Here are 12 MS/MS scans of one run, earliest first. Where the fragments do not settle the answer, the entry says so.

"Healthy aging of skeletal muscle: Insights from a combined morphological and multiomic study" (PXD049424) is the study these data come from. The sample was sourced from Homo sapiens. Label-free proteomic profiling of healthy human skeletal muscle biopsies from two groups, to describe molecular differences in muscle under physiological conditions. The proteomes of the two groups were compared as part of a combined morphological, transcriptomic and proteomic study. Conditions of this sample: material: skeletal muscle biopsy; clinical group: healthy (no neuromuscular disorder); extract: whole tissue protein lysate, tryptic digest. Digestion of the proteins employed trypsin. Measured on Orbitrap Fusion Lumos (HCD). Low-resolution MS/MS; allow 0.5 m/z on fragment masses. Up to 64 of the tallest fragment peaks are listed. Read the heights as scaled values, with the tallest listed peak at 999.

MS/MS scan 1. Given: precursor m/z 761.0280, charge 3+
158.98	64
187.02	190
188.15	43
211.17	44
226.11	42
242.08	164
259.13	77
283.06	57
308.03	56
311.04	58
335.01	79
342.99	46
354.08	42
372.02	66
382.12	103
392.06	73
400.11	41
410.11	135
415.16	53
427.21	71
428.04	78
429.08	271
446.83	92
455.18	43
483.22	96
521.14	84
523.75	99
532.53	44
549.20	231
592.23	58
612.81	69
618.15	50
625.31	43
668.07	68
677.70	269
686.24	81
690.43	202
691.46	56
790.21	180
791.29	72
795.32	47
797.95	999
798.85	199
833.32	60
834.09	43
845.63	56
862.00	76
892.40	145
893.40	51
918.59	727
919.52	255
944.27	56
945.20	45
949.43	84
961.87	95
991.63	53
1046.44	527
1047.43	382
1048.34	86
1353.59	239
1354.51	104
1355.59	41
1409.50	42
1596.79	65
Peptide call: no peptide assigned

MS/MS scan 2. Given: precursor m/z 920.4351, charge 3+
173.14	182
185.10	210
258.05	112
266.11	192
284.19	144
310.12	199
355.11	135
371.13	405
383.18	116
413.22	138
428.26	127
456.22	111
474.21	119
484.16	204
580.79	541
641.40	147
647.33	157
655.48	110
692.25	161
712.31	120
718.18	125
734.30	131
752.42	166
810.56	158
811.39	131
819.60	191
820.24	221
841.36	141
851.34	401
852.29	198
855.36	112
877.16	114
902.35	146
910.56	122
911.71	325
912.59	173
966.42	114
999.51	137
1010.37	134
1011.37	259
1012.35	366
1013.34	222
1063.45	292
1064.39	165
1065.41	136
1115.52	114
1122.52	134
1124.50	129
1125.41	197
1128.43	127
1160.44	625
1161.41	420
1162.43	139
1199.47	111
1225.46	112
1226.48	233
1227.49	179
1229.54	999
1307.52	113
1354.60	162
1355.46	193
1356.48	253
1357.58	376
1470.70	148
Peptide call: FSQEEIKNM(ox)WAAFPPDVGGNVDYK with an M+1 precursor
Estimated confidence: 70%
Lower-ranked matches: FSQEEIKN(deam)M(ox)WAAFPPDVGGNVDYK, 15%
Marked peaks under the best match:
| m/z | ion |
|---|---|
| 310.12 | y_2 |
| 474.21 | b_4-H2O |
| 580.79 | y_11^2 |
| 655.48 | b_10^2 |
| 734.30 | b_6 |
| 752.42 | y_7 |
| 851.34 | y_8 |
| 852.29 | y_8 iso1 |
| 966.42 | y_9 |
| 1063.45 | y_10 |
| 1064.39 | y_10 iso1 |
| 1160.44 | y_11 |
| 1161.41 | y_11 iso1 |
| 1225.46 | b_22^2 |
| 1307.52 | y_12 |

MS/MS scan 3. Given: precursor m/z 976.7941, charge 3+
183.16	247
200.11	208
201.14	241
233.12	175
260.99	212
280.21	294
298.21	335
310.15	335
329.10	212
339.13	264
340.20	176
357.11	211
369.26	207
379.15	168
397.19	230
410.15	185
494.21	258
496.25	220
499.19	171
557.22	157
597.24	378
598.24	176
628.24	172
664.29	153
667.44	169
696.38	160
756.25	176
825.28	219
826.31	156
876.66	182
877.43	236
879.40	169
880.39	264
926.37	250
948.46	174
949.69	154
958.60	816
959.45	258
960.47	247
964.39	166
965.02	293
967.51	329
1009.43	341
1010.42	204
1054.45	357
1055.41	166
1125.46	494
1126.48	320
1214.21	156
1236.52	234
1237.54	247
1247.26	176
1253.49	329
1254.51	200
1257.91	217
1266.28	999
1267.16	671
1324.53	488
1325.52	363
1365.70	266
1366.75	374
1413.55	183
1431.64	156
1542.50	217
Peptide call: EVQAEAGASATLSC(cam)EVAQAQTEVTWYK with an M+1 precursor
Estimated confidence: 70%
Lower-ranked matches: EVQAEAGASATLSC(cam)EVAQ(deam)AQTEVTWYK, 10%; EVQAEAGASATLSC(cam)EVAQAQ(deam)TEVTWYK, 10%
Marked peaks under the best match:
| m/z | ion |
|---|---|
| 201.14 | a_2 |
| 310.15 | y_2 |
| 329.10 | a_3 |
| 339.13 | b_3-H2O |
| 357.11 | b_3 |
| 410.15 | b_4-H2O |
| 496.25 | y_3 |
| 557.22 | b_5 |
| 597.24 | y_4 |
| 598.24 | y_4 iso1 |
| 628.24 | b_6 |
| 696.38 | y_5 |
| 756.25 | b_8 |
| 825.28 | y_6 or b_9-H2O |
| 926.37 | y_7 |
| 1054.45 | y_8 |
| 1055.41 | y_8 iso1 |
| 1125.46 | y_9 |
| 1126.48 | y_9 iso1 |
| 1236.52 | y_10-NH3 |
| 1253.49 | y_10 |
| 1254.51 | y_10 iso1 |
| 1324.53 | y_11 |
| 1325.52 | y_11 iso1 |

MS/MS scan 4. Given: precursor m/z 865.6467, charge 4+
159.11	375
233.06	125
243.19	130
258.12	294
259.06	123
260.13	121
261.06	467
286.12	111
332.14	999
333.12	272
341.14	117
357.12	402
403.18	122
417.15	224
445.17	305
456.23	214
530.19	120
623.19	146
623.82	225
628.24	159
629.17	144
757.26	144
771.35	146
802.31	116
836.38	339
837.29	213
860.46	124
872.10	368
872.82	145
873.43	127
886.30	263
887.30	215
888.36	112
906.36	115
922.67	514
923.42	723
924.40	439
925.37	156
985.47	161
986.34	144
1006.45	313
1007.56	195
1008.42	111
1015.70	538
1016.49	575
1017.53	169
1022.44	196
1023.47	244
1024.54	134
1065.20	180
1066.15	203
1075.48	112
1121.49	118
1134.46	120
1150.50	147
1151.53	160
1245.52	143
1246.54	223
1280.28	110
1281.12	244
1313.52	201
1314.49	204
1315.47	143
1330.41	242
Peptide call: MEAIPC(cam)VVGDEEVWTSDVQYQVSPFN(deam)HGHK
Estimated confidence: 45%
Lower-ranked matches: MEAIPC(cam)VVGDEEVWTSDVQYQ(deam)VSPFNHGHK, 15%; MEAIPC(cam)VVGDEEVWTSDVQYQVSPFNHGHK with an M+1 precursor, 10%; MEAIPC(cam)VVGDEEVWTSDVQ(deam)YQVSPFNHGHK, 10%
Marked peaks under the best match:
| m/z | ion |
|---|---|
| 159.11 | immonium W |
| 233.06 | a_2 |
| 261.06 | b_2 |
| 332.14 | b_3 |
| 341.14 | y_3 |
| 417.15 | a_4 |
| 445.17 | b_4 |
| 771.35 | y_13^2 |
| 872.10 | y_15^2 |
| 906.36 | y_8-H2O |
| 923.42 | y_16^2 |
| 924.40 | y_8 |
| 925.37 | y_8 iso1 |
| 1015.70 | y_17^2 |
| 1023.47 | y_9 |
| 1024.54 | y_9 iso1 |
| 1134.46 | y_10-NH3 |
| 1151.53 | y_10 |
| 1314.49 | y_11 |
| 1315.47 | y_11 iso1 |
| 1330.41 | y_23^2 or b_12 |

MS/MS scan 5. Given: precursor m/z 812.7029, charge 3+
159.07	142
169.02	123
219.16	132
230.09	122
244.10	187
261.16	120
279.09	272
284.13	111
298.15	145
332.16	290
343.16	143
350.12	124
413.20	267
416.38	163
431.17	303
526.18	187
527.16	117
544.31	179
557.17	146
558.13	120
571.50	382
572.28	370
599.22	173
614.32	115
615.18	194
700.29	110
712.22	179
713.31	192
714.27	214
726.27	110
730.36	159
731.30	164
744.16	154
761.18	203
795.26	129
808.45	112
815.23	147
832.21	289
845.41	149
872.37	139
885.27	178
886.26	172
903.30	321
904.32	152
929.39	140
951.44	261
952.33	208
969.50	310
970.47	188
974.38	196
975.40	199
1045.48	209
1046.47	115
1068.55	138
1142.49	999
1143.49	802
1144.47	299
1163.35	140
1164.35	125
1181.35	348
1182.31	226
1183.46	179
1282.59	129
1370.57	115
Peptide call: QSDEN(deam)GEAAYDLPAEDWIVANK
Estimated confidence: 98%
Marked peaks:
| m/z | ion |
|---|---|
| 159.07 | immonium W |
| 244.10 | y_2-NH3 |
| 261.16 | y_2 |
| 332.16 | y_3 |
| 413.20 | y_4-H2O |
| 431.17 | y_4 |
| 544.31 | y_5 |
| 557.17 | b_5-H2O |
| 713.31 | y_6-NH3 |
| 730.36 | y_6 |
| 744.16 | b_7-NH3 |
| 761.18 | b_7 |
| 815.23 | b_8-NH3 |
| 832.21 | b_8 |
| 845.41 | y_7 |
| 885.27 | b_9-H2O |
| 903.30 | b_9 |
| 904.32 | b_9 iso1 |
| 974.38 | y_8 |
| 1045.48 | y_9 |
| 1046.47 | y_9 iso1 |
| 1142.49 | y_10 |
| 1143.49 | y_10 iso1 |
| 1163.35 | b_11-H2O |
| 1164.35 | b_11-H2O iso1 |
| 1181.35 | b_11 |
| 1182.31 | b_11 iso1 |
| 1370.57 | y_12 |

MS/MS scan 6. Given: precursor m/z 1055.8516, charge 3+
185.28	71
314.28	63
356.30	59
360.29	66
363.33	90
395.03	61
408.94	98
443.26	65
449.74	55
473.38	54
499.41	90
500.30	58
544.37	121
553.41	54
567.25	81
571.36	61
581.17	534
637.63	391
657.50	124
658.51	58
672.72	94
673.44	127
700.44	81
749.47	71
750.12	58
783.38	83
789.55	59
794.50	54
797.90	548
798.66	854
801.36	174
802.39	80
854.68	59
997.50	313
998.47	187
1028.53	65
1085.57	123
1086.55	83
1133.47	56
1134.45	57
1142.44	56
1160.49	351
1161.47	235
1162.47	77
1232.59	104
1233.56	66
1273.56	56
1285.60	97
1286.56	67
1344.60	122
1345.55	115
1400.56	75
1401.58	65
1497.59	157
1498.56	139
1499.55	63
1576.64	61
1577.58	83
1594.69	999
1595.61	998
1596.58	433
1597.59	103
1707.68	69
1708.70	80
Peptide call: SPEEGAETPVYLALLPPDAEGPHGQFVSEK with an M+1 precursor
Estimated confidence: 90%
Marked peaks:
| m/z | ion |
|---|---|
| 314.28 | b_3 |
| 363.33 | y_3 |
| 443.26 | b_4 |
| 449.74 | b_9^2 |
| 499.41 | b_10^2 |
| 571.36 | b_6 |
| 637.63 | b_12^2 |
| 672.72 | b_13^2 |
| 749.47 | y_14^2 |
| 794.50 | y_7 |
| 797.90 | y_15^2 |
| 801.36 | b_8 |
| 802.39 | b_8 iso1 |
| 854.68 | y_16^2 |
| 997.50 | b_10 |
| 998.47 | b_10 iso1 |
| 1028.53 | y_9 |
| 1085.57 | y_10 |
| 1086.55 | y_10 iso1 |
| 1142.44 | b_11-H2O |
| 1160.49 | b_11 |
| 1161.47 | b_11 iso1 |
| 1273.56 | b_12 |
| 1285.60 | y_12 |
| 1286.56 | y_12 iso1 |
| 1344.60 | b_13 |
| 1345.55 | b_13 iso1 |
| 1400.56 | y_13 |
| 1497.59 | y_14 |
| 1498.56 | y_14 iso1 |
| 1576.64 | y_15-H2O |
| 1594.69 | y_15 |
| 1595.61 | y_15 iso1 |
| 1707.68 | y_16 |
| 1708.70 | y_16 iso1 |

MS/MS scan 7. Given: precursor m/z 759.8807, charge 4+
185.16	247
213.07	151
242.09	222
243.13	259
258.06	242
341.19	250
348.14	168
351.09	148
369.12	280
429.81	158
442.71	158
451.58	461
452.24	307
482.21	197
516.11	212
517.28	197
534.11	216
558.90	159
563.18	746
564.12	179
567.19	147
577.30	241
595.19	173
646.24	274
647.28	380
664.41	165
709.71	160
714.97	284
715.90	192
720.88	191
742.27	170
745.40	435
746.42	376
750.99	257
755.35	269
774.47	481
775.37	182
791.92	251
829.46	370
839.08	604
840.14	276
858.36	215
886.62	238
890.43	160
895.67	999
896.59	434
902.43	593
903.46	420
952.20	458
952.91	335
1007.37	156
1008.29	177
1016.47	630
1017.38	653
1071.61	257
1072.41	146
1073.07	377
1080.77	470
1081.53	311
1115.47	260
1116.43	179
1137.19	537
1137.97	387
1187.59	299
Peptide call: QSTSFLVLQEILESEEKGDPNKPSGFR with an M+1 precursor
Estimated confidence: 70%
Lower-ranked matches: QSTSFLVLQ(deam)EILESEEKGDPNKPSGFR, 10%
Marked peaks under the best match:
| m/z | ion |
|---|---|
| 534.11 | b_5-NH3 |
| 563.18 | y_5 |
| 564.12 | y_5 iso1 |
| 646.24 | b_6-H2O |
| 664.41 | b_6 |
| 720.88 | y_19^3 |
| 745.40 | b_13^2 or b_7-H2O |
| 755.35 | precursor-H2O^4 |
| 774.47 | y_14^2 |
| 829.46 | y_22^3 |
| 839.08 | y_15^2 |
| 858.36 | b_8-H2O |
| 886.62 | b_24^3 or y_16-H2O^2 |
| 895.67 | y_16^2 |
| 902.43 | y_8 |
| 903.46 | y_8 iso1 |
| 952.20 | y_17^2 |
| 1016.47 | y_18^2 |
| 1017.38 | y_9 |
| 1071.61 | y_19-H2O^2 |
| 1080.77 | y_19^2 |
| 1115.47 | b_10-H2O |
| 1116.43 | b_10-H2O iso1 |
| 1137.19 | y_20^2 |

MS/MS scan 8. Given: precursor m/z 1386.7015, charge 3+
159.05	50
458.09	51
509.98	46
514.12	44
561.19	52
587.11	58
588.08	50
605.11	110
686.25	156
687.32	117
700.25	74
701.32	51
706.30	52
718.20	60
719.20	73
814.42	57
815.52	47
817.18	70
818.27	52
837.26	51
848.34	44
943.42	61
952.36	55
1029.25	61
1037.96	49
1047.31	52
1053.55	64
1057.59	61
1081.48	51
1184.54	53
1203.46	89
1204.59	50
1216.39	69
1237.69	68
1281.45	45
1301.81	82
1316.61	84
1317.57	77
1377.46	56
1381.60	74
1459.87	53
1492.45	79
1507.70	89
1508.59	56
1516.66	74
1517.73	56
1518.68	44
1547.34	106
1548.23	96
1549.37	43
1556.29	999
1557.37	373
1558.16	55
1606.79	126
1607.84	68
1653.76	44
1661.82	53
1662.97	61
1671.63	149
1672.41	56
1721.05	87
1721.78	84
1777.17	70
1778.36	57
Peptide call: DSDWTLVETPPGEEQAKQNANSQLSILFIEKPQGGTVK with an M+3 precursor
Estimated confidence: 50%
Lower-ranked matches: DSDWTLVETPPGEEQAKQN(deam)ANSQLSILFIEKPQGGTVK with an M+2 precursor, 15%; DSDWTLVETPPGEEQAKQNAN(deam)SQLSILFIEKPQGGTVK with an M+2 precursor, 10%
Marked peaks under the best match:
| m/z | ion |
|---|---|
| 159.05 | immonium W |
| 587.11 | b_5-H2O |
| 605.11 | b_5 |
| 686.25 | y_7 |
| 718.20 | b_6 |
| 814.42 | y_8 |
| 817.18 | b_7 |
| 943.42 | y_9 |
| 1029.25 | b_9-H2O |
| 1047.31 | b_9 |
| 1203.46 | y_11 |
| 1204.59 | y_11 iso1 |
| 1316.61 | y_12 |
| 1317.57 | y_12 iso1 |
| 1516.66 | y_14 |
| 1517.73 | y_14 iso1 |
| 1556.29 | b_14 |
| 1557.37 | b_14 iso1 |
| 1606.79 | b_29^2 |
| 1671.63 | b_30^2 |

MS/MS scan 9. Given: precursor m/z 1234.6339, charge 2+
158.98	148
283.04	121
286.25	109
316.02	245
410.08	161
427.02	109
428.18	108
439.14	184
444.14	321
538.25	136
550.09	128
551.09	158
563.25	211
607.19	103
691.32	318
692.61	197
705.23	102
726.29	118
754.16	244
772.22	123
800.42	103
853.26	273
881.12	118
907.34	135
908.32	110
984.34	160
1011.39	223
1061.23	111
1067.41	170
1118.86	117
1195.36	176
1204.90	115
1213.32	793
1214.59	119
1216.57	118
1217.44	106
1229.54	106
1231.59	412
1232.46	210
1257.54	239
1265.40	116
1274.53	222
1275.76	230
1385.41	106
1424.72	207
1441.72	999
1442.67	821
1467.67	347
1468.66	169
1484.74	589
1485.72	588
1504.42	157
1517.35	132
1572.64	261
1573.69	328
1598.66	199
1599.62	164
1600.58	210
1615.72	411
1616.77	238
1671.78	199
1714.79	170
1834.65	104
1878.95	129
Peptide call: WEQFYVMPLPR(cit)ITDQYRPK
Estimated confidence: 90%
Marked peaks:
| m/z | ion |
|---|---|
| 316.02 | b_2 |
| 427.02 | b_3-NH3 |
| 444.14 | b_3 |
| 563.25 | y_4 |
| 691.32 | y_5 |
| 726.29 | a_5 |
| 754.16 | b_5 |
| 853.26 | b_6 |
| 907.34 | y_7 |
| 984.34 | b_7 |
| 1257.54 | y_10-NH3 |
| 1274.53 | y_10 or b_10-NH3 |
| 1467.67 | y_12-NH3 |
| 1468.66 | y_12-NH3 iso1 |
| 1484.74 | y_12 |
| 1485.72 | y_12 iso1 |
| 1598.66 | y_13-NH3 |
| 1599.62 | y_13-NH3 iso1 |
| 1615.72 | y_13 |
| 1616.77 | y_13 iso1 |
| 1714.79 | y_14 |

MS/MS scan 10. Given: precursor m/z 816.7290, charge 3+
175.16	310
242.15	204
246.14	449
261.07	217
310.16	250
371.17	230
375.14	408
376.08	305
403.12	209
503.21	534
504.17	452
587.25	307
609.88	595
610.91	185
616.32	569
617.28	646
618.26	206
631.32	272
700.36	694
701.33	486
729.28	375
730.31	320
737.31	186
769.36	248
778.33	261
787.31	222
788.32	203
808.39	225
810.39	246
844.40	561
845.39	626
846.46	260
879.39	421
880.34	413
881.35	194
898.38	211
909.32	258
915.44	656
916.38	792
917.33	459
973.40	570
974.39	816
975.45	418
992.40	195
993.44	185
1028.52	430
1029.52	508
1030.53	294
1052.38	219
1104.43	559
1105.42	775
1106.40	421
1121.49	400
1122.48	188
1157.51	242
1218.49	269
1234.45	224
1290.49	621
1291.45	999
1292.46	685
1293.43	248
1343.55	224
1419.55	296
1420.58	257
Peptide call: KLETDISQIQGEM(ox)EDIVQEAR
Estimated confidence: 90%
Marked peaks:
| m/z | ion |
|---|---|
| 175.16 | y_1 |
| 242.15 | b_2 |
| 246.14 | y_2 |
| 371.17 | b_3 |
| 375.14 | y_3 |
| 503.21 | y_4 |
| 587.25 | b_5 |
| 700.36 | b_6 |
| 769.36 | b_7-H2O |
| 787.31 | b_7 |
| 898.38 | b_8-NH3 |
| 915.44 | b_8 |
| 973.40 | b_17^2 |
| 1028.52 | b_9 |
| 1104.43 | y_19^2 |
| 1218.49 | y_10-NH3 |

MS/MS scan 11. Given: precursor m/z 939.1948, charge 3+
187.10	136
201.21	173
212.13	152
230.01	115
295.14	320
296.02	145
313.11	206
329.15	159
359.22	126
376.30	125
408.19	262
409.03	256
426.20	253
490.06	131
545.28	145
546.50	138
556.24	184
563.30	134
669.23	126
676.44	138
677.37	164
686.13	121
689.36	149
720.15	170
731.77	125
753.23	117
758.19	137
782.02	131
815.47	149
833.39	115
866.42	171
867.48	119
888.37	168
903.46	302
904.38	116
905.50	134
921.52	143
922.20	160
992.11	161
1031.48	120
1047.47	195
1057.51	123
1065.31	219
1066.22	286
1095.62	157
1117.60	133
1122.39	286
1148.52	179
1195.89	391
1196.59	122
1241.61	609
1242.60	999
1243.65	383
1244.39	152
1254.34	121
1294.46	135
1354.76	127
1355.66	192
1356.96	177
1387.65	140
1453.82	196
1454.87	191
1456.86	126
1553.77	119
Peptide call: NPTLFIFAENDVVIPLKDVSLLTQK with an M+1 precursor
Estimated confidence: 45%
Lower-ranked matches: NPTLFIFAEN(deam)DVVIPLKDVSLLTQK, 35%
Marked peaks under the best match:
| m/z | ion |
|---|---|
| 212.13 | b_2 |
| 295.14 | b_3-H2O |
| 313.11 | b_3 |
| 376.30 | y_3 |
| 408.19 | b_4-H2O |
| 426.20 | b_4 |
| 545.28 | a_5 |
| 556.24 | b_5-NH3 |
| 689.36 | y_6 |
| 815.47 | b_7-H2O |
| 833.39 | b_7 |
| 903.46 | y_8 |
| 1031.48 | y_9 |
| 1065.31 | y_19^2 |
| 1241.61 | y_11 |
| 1242.60 | y_22-H2O^2 |
| 1354.76 | y_12 |
| 1453.82 | y_13 |
| 1454.87 | y_13 iso1 |

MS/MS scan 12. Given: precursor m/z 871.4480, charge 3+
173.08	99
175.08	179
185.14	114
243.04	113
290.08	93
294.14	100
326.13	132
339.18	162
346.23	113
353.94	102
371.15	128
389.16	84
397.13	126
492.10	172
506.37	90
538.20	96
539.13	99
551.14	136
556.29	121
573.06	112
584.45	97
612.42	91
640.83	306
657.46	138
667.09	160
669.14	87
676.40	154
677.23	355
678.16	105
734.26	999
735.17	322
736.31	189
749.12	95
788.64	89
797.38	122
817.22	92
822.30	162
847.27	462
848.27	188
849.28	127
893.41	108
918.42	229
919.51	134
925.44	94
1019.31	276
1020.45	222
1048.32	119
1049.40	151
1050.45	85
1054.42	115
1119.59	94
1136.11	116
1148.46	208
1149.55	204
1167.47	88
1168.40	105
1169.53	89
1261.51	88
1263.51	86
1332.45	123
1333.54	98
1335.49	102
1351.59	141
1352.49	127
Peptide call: EDTPIQLQELLALETALGGQCVDR
Estimated confidence: 99%
Marked peaks:
| m/z | ion |
|---|---|
| 175.08 | y_1 |
| 290.08 | y_2 |
| 339.18 | y_6^2 |
| 371.15 | y_3-H2O |
| 389.16 | y_3 |
| 492.10 | y_4 |
| 538.20 | b_5-H2O |
| 556.29 | b_5 |
| 640.83 | b_11^2 |
| 676.40 | b_12^2 |
| 677.23 | y_6 |
| 678.16 | y_6 iso1 |
| 734.26 | y_7 |
| 735.17 | y_7 iso1 |
| 797.38 | b_7 |
| 847.27 | y_8 |
| 848.27 | y_8 iso1 |
| 918.42 | y_9 |
| 919.51 | y_9 iso1 |
| 925.44 | b_8 |
| 1019.31 | y_10 |
| 1020.45 | y_10 iso1 |
| 1054.42 | b_9 |
| 1148.46 | y_11 |
| 1167.47 | b_10 |
| 1261.51 | y_12 |
| 1332.45 | y_13 |
| 1333.54 | y_13 iso1 |
| 1351.59 | b_12 |
| 1352.49 | b_12 iso1 |